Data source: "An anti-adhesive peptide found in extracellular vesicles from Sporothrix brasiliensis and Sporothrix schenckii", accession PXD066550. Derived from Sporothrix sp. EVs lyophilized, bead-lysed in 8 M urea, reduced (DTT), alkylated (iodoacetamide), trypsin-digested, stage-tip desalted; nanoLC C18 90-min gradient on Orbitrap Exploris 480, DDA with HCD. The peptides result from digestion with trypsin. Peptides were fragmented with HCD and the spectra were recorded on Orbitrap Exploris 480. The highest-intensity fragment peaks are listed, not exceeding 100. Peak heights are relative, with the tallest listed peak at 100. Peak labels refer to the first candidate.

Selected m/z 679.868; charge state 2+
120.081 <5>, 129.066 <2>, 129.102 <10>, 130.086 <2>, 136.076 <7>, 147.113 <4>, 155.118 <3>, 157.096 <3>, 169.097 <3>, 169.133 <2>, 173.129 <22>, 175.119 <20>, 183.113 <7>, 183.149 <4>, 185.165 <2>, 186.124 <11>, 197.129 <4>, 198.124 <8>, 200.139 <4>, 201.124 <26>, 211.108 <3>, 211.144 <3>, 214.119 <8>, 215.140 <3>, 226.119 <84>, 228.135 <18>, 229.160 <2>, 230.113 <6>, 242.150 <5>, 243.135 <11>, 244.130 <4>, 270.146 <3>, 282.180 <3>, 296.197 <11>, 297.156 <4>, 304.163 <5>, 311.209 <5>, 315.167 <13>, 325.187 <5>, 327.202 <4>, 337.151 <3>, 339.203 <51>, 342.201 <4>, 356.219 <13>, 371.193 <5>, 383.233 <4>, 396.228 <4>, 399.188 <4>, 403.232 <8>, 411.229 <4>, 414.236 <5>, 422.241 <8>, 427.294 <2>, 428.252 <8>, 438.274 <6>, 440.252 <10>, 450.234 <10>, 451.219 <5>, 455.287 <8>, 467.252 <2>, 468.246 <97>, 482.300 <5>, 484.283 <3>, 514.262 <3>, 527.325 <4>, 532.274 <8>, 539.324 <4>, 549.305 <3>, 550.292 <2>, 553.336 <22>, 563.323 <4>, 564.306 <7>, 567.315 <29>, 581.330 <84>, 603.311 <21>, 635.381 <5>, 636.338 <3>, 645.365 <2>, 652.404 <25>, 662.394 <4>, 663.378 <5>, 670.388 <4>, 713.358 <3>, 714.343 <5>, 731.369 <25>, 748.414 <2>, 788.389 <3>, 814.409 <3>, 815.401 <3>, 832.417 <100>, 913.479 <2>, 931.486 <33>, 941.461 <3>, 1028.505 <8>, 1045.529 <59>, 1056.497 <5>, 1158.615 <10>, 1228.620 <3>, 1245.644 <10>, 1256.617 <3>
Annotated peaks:
175.119,y1 +R
304.163,y2 +E
403.232,y3 +V
532.274,y4 +E
603.311,y5 +A
731.369,y6 +Q
832.417,y7 +T
931.486,y8 +V
1045.529,y9 +N
1158.615,y10 +I
1245.644,y11 +S
201.124,b2 +LS
428.252,b4 +IN
527.325,b5 +V
514.262,y4-H2O
713.358,y6-H2O
714.343,y6-NH3
814.409,y7-H2O
913.479,y8-H2O
1028.505,y9-NH3
1228.620,y11-NH3
183.113,b2-H2O
296.197,b3-H2O
411.229,b4-NH3
173.129,a2
297.156,SIN-H2O internal
315.167,SIN internal
327.202,INV internal
414.236,SINV internal
Best match: LSINVTQAEVER [99%]
Modified residues: none | Theoretical neutral mass: 1357.7201 Da | Cleavages seen: 11 of 11 | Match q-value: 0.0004 | Stretches of unproven order: none